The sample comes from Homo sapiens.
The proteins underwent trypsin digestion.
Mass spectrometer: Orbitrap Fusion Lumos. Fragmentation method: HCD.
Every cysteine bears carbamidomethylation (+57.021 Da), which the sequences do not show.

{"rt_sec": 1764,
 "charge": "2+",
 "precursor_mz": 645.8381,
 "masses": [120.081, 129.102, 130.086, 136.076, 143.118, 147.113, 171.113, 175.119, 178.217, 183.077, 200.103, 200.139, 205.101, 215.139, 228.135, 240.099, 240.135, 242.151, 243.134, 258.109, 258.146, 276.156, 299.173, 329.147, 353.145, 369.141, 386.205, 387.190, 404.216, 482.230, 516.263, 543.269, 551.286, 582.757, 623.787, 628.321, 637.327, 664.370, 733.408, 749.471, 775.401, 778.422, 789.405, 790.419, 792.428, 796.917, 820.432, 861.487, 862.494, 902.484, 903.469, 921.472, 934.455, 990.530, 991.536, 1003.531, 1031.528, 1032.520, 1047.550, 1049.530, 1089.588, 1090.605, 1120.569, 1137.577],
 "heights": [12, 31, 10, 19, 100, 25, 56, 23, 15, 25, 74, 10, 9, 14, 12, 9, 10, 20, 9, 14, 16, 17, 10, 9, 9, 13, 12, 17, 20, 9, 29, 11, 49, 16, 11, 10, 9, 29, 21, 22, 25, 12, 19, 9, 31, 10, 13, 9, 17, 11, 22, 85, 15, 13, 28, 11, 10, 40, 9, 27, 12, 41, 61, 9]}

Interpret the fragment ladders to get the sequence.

At charge 2+, a precursor m/z of 645.8381 gives a neutral mass of 1289.662 Da.

y ions: C-terminus first, starting mass water plus a proton (19.018):
y1 147.113: +128.095 = K
y2 276.156: +129.043 = E
y3 404.216: +128.060 = Q
y4 551.286: +147.070 = F
y5 664.370: +113.084 = L/I
y6 792.428: +128.058 = Q
y7 921.472: +129.044 = E
y8 1049.530: +128.058 = Q
y9 1120.569: +71.039 = A
From the final y ion to the full peptide (MH+): 170.10 = a gap that fits A + V, or G + L/I (order open)

b series | from N-terminus | start H+ (1.007):
b2 171.113: +170.106 = a gap that fits A + V, or G + L/I (order open)
b3 242.151: +71.038 = A

Result: (170.106 Da)AQEQLFQEK, incomplete where a mass is shown. Any L could be I.

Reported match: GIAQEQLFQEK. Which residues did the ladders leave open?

170.106 = GI (calculated 170.106)
Total: 1289.662 Da calculated, 1289.662 Da from the precursor.

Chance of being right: 99%
Peaks accounted for:
| m/z | ion |
|---|---|
| 147.113 | y(1) |
| 276.156 | y(2) |
| 404.216 | y(3) |
| 551.286 | y(4) |
| 664.370 | y(5) |
| 792.428 | y(6) |
| 921.472 | y(7) |
| 1049.530 | y(8) |
| 1120.569 | y(9) |
| 171.113 | b(2) |
| 242.151 | b(3) |
| 129.102 | y(1)-H2O |
| 130.086 | y(1)-NH3 |
| 258.146 | y(2)-H2O |
| 386.205 | y(3)-H2O |
| 387.190 | y(3)-NH3 |
| 775.401 | y(6)-NH3 |
| 903.469 | y(7)-H2O |
| 1031.528 | y(8)-H2O |
| 516.263 | y(8)-H2O^2 |
| 482.230 | b(5)-NH3 |
| 143.118 | a(2) |
| 637.327 | precursor-NH3^2 |
| 200.103 | internal AQ |
| 240.099 | internal QE-H2O |
| 258.109 | internal QE |
| 329.147 | internal AQE |
| 120.081 | immonium F |